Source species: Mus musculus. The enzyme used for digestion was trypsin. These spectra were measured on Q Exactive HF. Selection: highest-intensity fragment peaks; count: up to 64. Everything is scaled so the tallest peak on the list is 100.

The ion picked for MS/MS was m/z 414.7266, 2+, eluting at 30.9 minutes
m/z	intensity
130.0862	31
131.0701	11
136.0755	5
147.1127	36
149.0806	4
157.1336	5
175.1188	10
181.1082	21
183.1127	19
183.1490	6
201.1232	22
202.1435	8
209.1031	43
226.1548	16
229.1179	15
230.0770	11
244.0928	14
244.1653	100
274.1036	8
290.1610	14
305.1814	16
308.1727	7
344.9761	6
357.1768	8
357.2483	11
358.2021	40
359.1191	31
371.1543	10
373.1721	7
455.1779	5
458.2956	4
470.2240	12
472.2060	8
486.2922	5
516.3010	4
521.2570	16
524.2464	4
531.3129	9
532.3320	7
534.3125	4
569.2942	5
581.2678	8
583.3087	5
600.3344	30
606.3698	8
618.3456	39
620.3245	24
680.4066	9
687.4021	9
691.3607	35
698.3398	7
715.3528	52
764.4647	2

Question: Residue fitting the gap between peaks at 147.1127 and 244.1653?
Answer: The residue matching the gap of 97.0526 is proline (P), residue mass 97.0528.

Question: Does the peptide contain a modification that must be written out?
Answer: No modification to report.

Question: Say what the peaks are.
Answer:
y1 147.1127
y2 244.1653
y3 357.2483
y4 486.2922
y5 600.3344
b2 229.1179
b4 472.2060
y1-17 130.0862
y2-18 226.1548
y5-17 583.3087
y6-17 698.3398
b4-17 455.1779
a2 201.1232
internal NEL 357.1768
internal DNE 359.1191

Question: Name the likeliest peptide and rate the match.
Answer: LDNELPK
Assignment confidence: very high
Competing matches: none
Apparently also in the isolation window: HAVSEGTK [z=2] - b2 209.1031, y3 305.1814, b3 308.1727, y5 521.2570, b5 524.2464, b6 581.2678, y6 620.3245, y7 691.3607